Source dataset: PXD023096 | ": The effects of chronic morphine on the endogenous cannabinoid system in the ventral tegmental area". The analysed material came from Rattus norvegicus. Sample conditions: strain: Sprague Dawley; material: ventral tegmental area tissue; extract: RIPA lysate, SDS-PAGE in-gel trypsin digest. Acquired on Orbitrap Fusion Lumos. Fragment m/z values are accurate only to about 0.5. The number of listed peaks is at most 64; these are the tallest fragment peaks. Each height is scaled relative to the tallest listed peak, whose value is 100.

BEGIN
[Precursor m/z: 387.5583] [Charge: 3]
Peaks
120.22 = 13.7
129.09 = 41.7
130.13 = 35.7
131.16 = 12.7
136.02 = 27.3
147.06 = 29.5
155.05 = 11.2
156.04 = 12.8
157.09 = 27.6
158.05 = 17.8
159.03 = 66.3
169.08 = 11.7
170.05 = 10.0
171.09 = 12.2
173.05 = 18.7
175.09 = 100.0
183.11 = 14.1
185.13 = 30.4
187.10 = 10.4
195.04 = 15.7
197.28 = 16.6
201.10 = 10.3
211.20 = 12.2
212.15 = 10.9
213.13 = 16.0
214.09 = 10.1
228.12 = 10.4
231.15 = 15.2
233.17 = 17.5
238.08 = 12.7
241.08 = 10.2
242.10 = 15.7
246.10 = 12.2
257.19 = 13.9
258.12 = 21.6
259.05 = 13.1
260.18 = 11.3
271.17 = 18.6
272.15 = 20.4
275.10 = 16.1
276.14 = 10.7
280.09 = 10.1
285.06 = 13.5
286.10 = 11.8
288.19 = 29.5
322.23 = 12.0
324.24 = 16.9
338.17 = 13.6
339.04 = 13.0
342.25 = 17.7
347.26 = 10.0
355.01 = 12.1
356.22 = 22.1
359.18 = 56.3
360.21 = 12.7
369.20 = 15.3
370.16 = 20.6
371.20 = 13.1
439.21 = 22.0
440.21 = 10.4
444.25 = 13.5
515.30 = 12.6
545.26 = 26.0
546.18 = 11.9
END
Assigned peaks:
y1 +R 175.09
y2 +L 288.19
y3 +A 359.18
y4 +W 545.26
b2 +KV 228.12
b3 +Q 356.22
y1-H2O 157.09
y2-NH3 271.17
b3-H2O 338.17
imm(W) 159.03
y3 M+1 360.21
y4 M+1 546.18
Proposed sequence: KVQM[+15.9949]LWALR, very strong
Formula: C53H89N15O12S
Calculated mass: 1159.6536 Da
Precursor error: -0.4 ppm
Matched intensity: 33%
Backbone bonds with an ion: 6 of 8
Residues whose order the peaks leave open: K1-V2, M4-L5